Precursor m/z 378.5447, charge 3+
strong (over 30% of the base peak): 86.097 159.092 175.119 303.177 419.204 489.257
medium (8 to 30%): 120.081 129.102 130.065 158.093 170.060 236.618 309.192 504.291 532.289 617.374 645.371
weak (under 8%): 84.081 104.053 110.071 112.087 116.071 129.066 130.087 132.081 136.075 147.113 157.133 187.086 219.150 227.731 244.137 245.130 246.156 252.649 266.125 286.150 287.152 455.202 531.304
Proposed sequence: FRDLLWGAR
P(correct): 0.99
Other contenders: n/a
Mods: none
Chemical formula: C53H80N16O12
Precursor error: -1.7 ppm
Share of listed intensity explained: 80%
Cleavages seen: 6 of 8
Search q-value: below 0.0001
Neutral mass: 1132.612 Da
Peak labels:
86.097  imm L/I
112.087  imm R-NH3
120.081  imm F
129.066  int GA
158.093  y1-NH3
159.092  imm W
175.119  y1
236.618  y4-NH3²⁺
245.130  y4²⁺
246.156  y2
286.150  y3-NH3
287.152  b2-NH3
303.177  y3
419.204  b3
489.257  y4
504.291  a4
532.289  b4
617.374  a5
645.371  b5

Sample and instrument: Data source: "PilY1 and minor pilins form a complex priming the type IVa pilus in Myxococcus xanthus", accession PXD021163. Sampled organism(s): Myxococcus xanthus DK 1622. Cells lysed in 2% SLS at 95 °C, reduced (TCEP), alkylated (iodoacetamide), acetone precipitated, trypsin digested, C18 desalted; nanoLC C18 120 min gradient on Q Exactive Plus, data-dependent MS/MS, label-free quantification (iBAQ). Sample details: strain: DK1622 derivative. Proteolysis was carried out with trypsin.